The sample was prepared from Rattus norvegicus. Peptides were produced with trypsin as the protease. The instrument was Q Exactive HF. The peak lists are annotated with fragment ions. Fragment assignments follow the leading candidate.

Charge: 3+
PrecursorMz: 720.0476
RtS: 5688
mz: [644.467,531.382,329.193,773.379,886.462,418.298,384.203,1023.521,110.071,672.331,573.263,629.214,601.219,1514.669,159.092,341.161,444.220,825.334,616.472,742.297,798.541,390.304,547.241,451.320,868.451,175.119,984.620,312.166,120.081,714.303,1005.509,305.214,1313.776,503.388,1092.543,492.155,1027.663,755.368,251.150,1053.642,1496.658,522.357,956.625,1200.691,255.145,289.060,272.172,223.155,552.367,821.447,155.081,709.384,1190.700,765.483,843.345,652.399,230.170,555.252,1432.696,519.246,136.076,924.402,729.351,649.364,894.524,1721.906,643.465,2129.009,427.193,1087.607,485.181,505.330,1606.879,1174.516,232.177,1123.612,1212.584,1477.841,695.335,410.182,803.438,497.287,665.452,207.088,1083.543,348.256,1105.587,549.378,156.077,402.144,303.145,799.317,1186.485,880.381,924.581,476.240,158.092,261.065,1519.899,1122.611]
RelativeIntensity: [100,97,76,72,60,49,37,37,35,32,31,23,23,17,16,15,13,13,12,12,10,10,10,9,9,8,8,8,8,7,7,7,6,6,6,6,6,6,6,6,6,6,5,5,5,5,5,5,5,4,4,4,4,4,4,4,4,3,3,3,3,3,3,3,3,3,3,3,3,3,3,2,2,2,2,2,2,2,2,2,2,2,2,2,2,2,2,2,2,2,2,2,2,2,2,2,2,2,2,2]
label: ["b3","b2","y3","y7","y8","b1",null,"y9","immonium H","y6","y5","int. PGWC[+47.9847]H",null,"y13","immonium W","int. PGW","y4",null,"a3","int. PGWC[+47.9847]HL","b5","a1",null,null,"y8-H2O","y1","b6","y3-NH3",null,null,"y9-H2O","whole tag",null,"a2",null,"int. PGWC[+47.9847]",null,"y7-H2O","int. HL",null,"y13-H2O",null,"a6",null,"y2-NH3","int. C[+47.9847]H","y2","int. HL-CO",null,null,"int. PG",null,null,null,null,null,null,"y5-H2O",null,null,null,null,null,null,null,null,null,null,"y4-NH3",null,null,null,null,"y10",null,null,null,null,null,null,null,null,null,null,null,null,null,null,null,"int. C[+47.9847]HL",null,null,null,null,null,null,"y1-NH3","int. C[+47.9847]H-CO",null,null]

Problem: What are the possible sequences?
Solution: [+304.2071]-LLLPGWC[+47.9847]HLTVEDGPR
Match confidence: 0.90
Next best: none in contention

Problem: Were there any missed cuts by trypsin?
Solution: It has none.

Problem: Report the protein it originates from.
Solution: Neurochondrin (Ncdn, O35095), residues 463 to 478.